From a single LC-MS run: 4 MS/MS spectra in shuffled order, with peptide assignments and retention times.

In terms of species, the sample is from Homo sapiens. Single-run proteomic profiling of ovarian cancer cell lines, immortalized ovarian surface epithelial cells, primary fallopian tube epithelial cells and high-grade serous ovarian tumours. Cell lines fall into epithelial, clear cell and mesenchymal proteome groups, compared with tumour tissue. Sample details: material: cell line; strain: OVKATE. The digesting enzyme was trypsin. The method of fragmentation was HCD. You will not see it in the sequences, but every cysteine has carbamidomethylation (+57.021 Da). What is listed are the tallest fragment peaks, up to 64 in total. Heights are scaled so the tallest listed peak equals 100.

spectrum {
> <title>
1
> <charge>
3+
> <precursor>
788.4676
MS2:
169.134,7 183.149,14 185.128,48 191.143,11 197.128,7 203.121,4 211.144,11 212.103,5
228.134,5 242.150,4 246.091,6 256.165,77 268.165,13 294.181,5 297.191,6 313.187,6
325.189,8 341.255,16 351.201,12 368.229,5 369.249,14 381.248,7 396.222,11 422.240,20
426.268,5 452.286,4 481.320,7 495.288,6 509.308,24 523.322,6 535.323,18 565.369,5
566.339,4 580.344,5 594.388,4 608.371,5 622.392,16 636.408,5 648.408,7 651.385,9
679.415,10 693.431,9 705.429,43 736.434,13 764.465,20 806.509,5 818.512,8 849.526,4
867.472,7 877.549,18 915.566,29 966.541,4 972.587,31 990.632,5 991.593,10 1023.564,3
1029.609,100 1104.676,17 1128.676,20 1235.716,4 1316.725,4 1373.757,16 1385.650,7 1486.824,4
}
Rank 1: LAALPVAGALIGGMVGGPIGLLAGFK (prob. 0.99)
Peak annotations: {"internal-PV-28": 169.13, "internal-LP-28": 183.15, "b2": 185.13, "internal-PV": 197.13, "internal-LP": 211.14, "internal-GGP": 212.10, "internal-VAG": 228.13, "internal-GAL": 242.15, "internal-GGM": 246.09, "b3": 256.17, "y5^2+": 268.17, "y2": 294.18, "internal-AGAL": 313.19, "internal-PVAG": 325.19, "a4": 341.26, "y3": 351.20, "b4": 369.25, "internal-ALPV": 381.25, "internal-PVAGA": 396.22, "y4": 422.24, "internal-PVAGAL": 509.31, "y5": 535.32, "b6": 565.37, "b7": 636.41, "y6": 648.41, "b8": 693.43, "y7": 705.43, "b9": 764.47, "y8": 818.51, "b10": 877.55, "y9": 915.57, "y10": 972.59, "b11": 990.63, "y11": 1029.61, "b13": 1104.68, "y12": 1128.68, "b14": 1235.72, "y15": 1373.76}
RT (min): 253.0

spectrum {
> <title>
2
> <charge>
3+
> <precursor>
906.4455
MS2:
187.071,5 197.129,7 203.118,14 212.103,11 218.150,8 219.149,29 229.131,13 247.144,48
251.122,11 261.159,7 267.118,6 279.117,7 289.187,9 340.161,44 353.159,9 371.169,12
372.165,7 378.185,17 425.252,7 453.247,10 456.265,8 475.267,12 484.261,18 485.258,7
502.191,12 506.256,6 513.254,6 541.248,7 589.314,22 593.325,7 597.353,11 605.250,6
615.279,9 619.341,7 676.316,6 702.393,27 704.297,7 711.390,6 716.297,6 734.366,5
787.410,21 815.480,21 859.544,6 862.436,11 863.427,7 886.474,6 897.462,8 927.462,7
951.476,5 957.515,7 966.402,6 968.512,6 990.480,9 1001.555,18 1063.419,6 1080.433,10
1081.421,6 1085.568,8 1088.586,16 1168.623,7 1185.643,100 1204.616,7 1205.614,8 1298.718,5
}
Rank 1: VFMYYFDNPGGQIPSWLINWAAK (prob. 0.99)
Peak annotations: {"internal-NP": 212.10, "y2": 218.15, "a2": 219.15, "b2-18": 229.13, "b2": 247.14, "internal-FM-28": 251.12, "internal-FM": 279.12, "y3": 289.19, "internal-PGGQ": 340.16, "internal-PSW-18": 353.16, "internal-PSW": 371.17, "internal-NWA": 372.17, "b3": 378.19, "internal-PGGQI": 453.25, "y4": 475.27, "a4": 513.25, "b4": 541.25, "y5": 589.31, "y10^2+": 593.33, "y6": 702.39, "y7": 815.48, "b7": 966.40, "y8": 1001.56, "b8-17": 1063.42, "y9": 1088.59, "y10-17": 1168.62, "y10": 1185.64, "y11": 1298.72}
RT (min): 247.4

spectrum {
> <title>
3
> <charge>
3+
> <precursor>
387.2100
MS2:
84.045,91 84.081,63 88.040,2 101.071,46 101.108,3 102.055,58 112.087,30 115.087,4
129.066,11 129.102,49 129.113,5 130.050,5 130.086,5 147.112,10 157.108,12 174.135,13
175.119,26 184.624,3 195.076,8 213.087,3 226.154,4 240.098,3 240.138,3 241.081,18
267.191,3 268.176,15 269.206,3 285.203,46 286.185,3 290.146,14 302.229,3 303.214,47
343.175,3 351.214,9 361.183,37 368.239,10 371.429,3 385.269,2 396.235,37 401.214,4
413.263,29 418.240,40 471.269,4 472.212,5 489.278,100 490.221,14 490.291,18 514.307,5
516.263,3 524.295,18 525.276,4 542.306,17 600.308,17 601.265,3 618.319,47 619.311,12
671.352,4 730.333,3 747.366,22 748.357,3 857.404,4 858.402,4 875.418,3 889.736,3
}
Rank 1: RKQEEADRK (prob. 0.99)
Peak annotations: {"E-18 immonium": 84.05, "K-17 immonium": 84.08, "D immonium": 88.04, "Q immonium": 101.07, "K immonium": 101.11, "E immonium": 102.06, "R-17 immonium": 112.09, "y1-18": 129.10, "a1": 129.11, "y1-17": 130.09, "y1": 147.11, "b2-18": 267.19, "b2-17": 268.18, "b2": 285.20, "y2-17": 286.19, "y2": 303.21, "internal-ADR": 343.18, "a3": 385.27, "b3-17": 396.24, "y3-17": 401.21, "b3": 413.26, "y3": 418.24, "y4-18": 471.27, "internal-EADR": 472.21, "y4": 489.28, "a4": 514.31, "b4-18": 524.30, "b4-17": 525.28, "b4": 542.31, "y5-18": 600.31, "y5": 618.32, "b5": 671.35, "y6-17": 730.33, "y6": 747.37, "b7": 857.40, "y7-17": 858.40, "y7": 875.42}
RT (min): 10.4

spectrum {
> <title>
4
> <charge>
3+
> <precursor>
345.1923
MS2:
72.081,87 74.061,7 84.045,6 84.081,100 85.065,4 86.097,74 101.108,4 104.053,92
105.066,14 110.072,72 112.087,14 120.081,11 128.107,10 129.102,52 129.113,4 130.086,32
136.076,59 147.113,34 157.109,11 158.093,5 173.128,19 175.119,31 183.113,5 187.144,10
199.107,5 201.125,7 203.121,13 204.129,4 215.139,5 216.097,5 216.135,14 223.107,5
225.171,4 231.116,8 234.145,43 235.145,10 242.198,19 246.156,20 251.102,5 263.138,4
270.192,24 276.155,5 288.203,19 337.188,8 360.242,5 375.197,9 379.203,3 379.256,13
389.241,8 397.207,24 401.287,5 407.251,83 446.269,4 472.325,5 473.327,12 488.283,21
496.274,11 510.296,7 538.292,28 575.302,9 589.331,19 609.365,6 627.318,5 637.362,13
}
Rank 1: RIHMVYSK (prob. 0.99)
Peak annotations: {"V immonium": 72.08, "y1^2+": 74.06, "K-17 immonium": 84.08, "L/I immonium": 86.10, "K immonium": 101.11, "M immonium": 104.05, "H immonium": 110.07, "R-17 immonium": 112.09, "y1-18": 129.10, "a1": 129.11, "y1-17": 130.09, "Y immonium": 136.08, "y1": 147.11, "y3^2+": 199.11, "internal-MV-28": 203.12, "b3^2+": 204.13, "y2-18": 216.14, "internal-YS-28": 223.11, "internal-MV": 231.12, "y2": 234.15, "internal-VY-28": 235.15, "a2": 242.20, "internal-YS": 251.10, "internal-VY": 263.14, "b2": 270.19, "y3-18": 379.20, "a3": 379.26, "b3-18": 389.24, "y3": 397.21, "b3": 407.25, "y4": 496.27, "a4": 510.30, "b4": 538.29, "a5": 609.37, "y5": 627.32, "b5": 637.36}
RT (min): 29.5